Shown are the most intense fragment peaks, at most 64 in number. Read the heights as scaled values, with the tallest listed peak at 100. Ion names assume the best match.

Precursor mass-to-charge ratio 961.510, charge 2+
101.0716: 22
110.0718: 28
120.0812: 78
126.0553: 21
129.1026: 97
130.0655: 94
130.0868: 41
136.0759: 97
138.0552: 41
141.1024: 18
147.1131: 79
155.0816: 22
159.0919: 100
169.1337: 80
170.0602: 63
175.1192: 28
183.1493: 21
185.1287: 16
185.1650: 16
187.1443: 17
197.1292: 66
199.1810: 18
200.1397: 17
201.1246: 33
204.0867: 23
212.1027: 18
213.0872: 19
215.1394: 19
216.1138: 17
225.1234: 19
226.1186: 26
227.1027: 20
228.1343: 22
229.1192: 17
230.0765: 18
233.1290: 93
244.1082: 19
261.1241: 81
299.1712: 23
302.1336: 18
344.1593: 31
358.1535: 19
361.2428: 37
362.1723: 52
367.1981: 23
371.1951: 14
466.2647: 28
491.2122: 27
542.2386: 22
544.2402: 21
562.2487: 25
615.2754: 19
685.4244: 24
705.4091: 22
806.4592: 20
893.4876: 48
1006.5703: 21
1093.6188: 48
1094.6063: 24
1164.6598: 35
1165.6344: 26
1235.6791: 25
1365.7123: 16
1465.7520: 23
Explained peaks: 147.1131: y1, 361.2428: y3, 705.4091: y7, 806.4592: y8, 893.4876: y9, 1006.5703: y10, 1093.6188: y11, 1164.6598: y12, 1235.6791: y13, 1465.7520: y15, 197.1292: b2, 129.1026: y1-18, 130.0868: y1-17, 169.1337: a2, 302.1336: TEA internal, 344.1593: PYT-18 internal, 362.1723: PYT internal, 491.2122: PYTE internal, 562.2487: PYTEA internal, 136.0759: immonium Y
Top candidate: PVPYTEAASLSTGSTVTIK (confidence 99%)
Modifications: none | Molecular formula: C85H140N20O30 | Matched intensity: 40% | Backbone bonds with an ion: 11 of 18 | Protein match: Galectin-10 (CLC, Q05315) | Protein positions: 5-23 | Measured neutral mass: 1921.005 Da | Order not fixed by the main ion series: P1-V2, P3-Y4, T5-E6, G13-V16, T17-I18

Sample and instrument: The sample originates from Homo sapiens. Fragmentation was done with HCD.